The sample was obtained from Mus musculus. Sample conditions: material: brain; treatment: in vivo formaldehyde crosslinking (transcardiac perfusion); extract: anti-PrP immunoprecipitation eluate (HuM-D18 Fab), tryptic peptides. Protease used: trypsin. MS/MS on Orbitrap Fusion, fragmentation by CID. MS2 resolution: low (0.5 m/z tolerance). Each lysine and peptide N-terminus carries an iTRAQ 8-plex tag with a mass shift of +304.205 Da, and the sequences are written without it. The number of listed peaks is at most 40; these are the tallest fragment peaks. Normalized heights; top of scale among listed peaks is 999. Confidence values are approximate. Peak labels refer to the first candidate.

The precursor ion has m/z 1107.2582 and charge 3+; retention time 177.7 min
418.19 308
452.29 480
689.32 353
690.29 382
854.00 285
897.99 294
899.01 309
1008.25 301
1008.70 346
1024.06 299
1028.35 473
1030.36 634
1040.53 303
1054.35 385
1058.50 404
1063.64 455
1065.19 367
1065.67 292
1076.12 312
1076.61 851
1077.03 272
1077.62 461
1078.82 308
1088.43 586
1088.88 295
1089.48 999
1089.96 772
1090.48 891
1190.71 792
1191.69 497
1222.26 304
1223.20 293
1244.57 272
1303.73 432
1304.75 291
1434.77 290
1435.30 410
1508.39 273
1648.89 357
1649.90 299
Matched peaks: b_1 = 452.29, b_11(2+) = 854.00, b_14(2+) = 1008.70, b_6-H2O = 1063.64, b_15(2+) = 1065.19, y_6 = 1076.61, b_7 = 1244.57, y_21(2+) = 1434.77
Candidate peptides:
#1 FPQYLQYLYQ[Deamidated]GPIVLN[Deamidated]PWDQVK (prob. 0.35)
#2 FPQYLQYLYQ[Deamidated]GPIVLNPWDQ[Deamidated]VK (prob. 0.15)
#3 FPQYLQ[Deamidated]YLYQGPIVLN[Deamidated]PWDQVK (prob. 0.10)
#4 FPQ[Deamidated]YLQYLYQGPIVLN[Deamidated]PWDQVK (prob. 0.10)
Positional isomers that this scan does not fully resolve.